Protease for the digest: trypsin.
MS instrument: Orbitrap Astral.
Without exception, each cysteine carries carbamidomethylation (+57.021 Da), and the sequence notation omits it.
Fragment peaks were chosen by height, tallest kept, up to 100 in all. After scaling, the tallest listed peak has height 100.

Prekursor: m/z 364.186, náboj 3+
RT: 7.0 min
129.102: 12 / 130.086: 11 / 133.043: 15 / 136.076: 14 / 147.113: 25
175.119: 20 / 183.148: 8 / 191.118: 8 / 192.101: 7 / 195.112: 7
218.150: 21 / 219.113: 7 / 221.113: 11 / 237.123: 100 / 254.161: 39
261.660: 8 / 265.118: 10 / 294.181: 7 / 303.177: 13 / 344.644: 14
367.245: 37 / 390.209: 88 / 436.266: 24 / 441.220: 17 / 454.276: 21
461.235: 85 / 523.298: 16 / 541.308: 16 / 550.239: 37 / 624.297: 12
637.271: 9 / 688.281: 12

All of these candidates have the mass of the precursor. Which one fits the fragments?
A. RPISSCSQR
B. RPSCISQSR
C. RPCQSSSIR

RPISSCSQR (A). The counts of b and y ions that match are 9 for A, 3 for B and 2 for C.

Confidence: almost certain
Matched peaks: imm C(cam) = 133.04 | y1 = 175.12 | b2 = 254.16 | y2 = 303.18 | b3 = 367.25 | y3 = 390.21 | b4-H2O = 436.27 | b4 = 454.28 | b5-H2O = 523.30 | b5 = 541.31 | y4 = 550.24 | y5 = 637.27